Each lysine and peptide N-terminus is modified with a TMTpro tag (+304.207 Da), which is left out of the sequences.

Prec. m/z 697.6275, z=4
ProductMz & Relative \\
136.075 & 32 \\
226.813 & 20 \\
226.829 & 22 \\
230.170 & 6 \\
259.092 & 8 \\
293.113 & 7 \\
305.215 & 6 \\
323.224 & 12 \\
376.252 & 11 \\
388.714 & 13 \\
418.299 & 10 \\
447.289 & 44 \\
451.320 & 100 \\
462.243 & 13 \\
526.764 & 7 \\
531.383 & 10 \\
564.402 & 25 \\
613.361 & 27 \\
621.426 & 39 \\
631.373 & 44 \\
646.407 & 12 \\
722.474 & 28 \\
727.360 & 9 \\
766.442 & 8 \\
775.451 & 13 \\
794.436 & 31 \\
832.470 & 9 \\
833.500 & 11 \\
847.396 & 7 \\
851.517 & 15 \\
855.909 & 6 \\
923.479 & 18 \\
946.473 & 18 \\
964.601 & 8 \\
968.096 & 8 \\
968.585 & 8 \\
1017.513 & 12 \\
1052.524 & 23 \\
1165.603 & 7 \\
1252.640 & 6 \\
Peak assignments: y1 451.32 | y2 564.40 | y3 621.43 | y4 722.47 | y5 851.52 | y6 964.60 | b1 376.25 | b2 447.29 | b4 631.37 | b5 794.44 | b6 923.48 | b7 1052.52 | b8 1165.60 | b9 1252.64 | y5-H2O 833.50 | b4-H2O 613.36 | a5 766.44 | int EE 259.09 | int YE 293.11 | Y immonium 136.08 | intact tag 305.22
Ranking:
* AAPSYEELSNSQELLETGIK: 99%
Modified residues: only the fixed ones; Molecular formula: C110[13C]14H201N25[15N]4O42; Precursor error: -0.9 ppm; Matched intensity: 70%; Cleavages seen: 14 of 19; Precursor neutral mass: 2786.481 Da; Residues the ladder does not order: P3-S4, N10-L14

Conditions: The peptides come from proteins digested with trypsin. Instrument used: Orbitrap Fusion Lumos.